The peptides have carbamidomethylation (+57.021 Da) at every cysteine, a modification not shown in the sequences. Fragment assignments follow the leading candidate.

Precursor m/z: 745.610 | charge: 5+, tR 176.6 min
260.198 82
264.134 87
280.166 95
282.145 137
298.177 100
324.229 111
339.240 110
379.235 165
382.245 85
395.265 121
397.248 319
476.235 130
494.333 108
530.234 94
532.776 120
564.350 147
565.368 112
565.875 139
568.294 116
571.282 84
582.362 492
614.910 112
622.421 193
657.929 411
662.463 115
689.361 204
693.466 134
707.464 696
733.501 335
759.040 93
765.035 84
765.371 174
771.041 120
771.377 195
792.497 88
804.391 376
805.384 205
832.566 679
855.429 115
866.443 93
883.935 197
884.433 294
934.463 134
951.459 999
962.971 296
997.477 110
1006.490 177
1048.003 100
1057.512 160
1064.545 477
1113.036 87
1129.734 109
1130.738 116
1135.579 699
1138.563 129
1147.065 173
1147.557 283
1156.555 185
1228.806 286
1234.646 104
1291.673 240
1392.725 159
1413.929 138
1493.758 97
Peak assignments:
- y2 +LK, 260.198
- y5 +YEH, 689.361
- y6 +D, 804.391
- y7 +F, 951.459
- y7²⁺, 476.235
- y8 +I, 1064.545
- y8²⁺, 532.776
- y9 +A, 1135.579
- y9²⁺, 568.294
- y10 +V, 1234.646
- y11 +G, 1291.673
- y12 +T, 1392.725
- y13 +T, 1493.758
- y15²⁺ +SE, 855.429
- y16²⁺ +G, 883.935
- y17²⁺ +T, 934.463
- y18²⁺ +G, 962.971
- y19²⁺ +S, 1006.490
- y22³⁺ +PTT, 771.041
- b4, 382.245
- b6 +TV, 582.362
- b8 +PL, 792.497
- b11 +KPL, 1130.738
- b11²⁺, 565.875
- b12²⁺ +I, 622.421
- b13²⁺ +A, 657.929
- b14 +V, 1413.929
- b14²⁺, 707.464
- y19-H2O²⁺, 997.477
- y20-H2O²⁺, 1048.003
- y22-H2O²⁺, 1147.065
- y22-NH3²⁺, 1147.557
- b6-H2O, 564.350
- internal PVT-H2O, 280.166
- internal PVT, 298.177
- internal PLI, 324.229
- internal PLK, 339.240
- internal PLIA, 395.265
- internal PVTV, 397.248
- internal PLIAV, 494.333
- internal PLKPLI, 662.463
- y22³⁺ iso1, 771.377
- y16²⁺ iso1, 884.433
Proposed peptides:
1. GKPVTVPLKPLIAVPTTSGTGSETTGVAIFDYEHLK: 99%
Modifications: none
Molecular formula: C170H275N41O52
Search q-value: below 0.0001
From protein: Hydroxyacid-oxoacid transhydrogenase, mitochondrial (Adhfe1, Q8R0N6)
Organism: Mus musculus

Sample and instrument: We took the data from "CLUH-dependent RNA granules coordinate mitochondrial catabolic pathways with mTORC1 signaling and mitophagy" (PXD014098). Sample: Mus musculus. Protease: trypsin. Instrument: Q Exactive, HCD.